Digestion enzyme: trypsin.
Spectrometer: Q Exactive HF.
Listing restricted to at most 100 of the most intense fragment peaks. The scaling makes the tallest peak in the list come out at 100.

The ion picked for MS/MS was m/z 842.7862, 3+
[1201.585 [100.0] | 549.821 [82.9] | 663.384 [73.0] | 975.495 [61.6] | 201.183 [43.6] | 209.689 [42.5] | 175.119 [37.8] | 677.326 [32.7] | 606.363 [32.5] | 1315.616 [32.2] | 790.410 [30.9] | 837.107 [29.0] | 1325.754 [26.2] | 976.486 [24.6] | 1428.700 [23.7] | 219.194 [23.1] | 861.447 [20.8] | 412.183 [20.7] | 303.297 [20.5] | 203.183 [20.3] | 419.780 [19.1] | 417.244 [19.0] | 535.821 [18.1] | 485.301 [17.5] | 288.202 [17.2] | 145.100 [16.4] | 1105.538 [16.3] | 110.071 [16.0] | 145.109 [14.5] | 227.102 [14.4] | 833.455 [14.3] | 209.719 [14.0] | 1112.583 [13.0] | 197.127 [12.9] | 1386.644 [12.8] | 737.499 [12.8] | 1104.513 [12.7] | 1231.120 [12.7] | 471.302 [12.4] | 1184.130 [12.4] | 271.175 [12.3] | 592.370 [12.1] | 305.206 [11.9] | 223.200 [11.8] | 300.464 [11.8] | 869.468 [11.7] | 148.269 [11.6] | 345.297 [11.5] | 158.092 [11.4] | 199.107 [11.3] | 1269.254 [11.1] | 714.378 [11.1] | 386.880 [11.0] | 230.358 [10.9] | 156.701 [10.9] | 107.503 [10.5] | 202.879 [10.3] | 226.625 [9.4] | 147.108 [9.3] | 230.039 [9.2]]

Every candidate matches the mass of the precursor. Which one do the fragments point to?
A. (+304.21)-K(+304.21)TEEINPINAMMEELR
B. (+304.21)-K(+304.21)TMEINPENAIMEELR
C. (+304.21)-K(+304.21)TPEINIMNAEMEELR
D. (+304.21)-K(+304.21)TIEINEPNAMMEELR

Option: B; peptide: (+304.21)-K(+304.21)TMEINPENAIMEELR.

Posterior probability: 0.99
Peak annotations:
158.092,y1-NH3+
175.119,y1+
199.107,int(PE-CO)
227.102,int(PE)
271.175,y2-NH3+
288.202,y2+
412.183,int(PENA)
417.244,y3+
419.780,b2++
485.301,b3++
549.821,b4++
606.363,b5++
663.384,b6++
677.326,y5+
737.499,b1+
790.410,y6+
833.455,b9++
837.107,precursor-NH3+++
861.447,y7+
975.495,y8+
1201.585,y10+
1315.616,y11+
1325.754,b6+
1428.700,y12+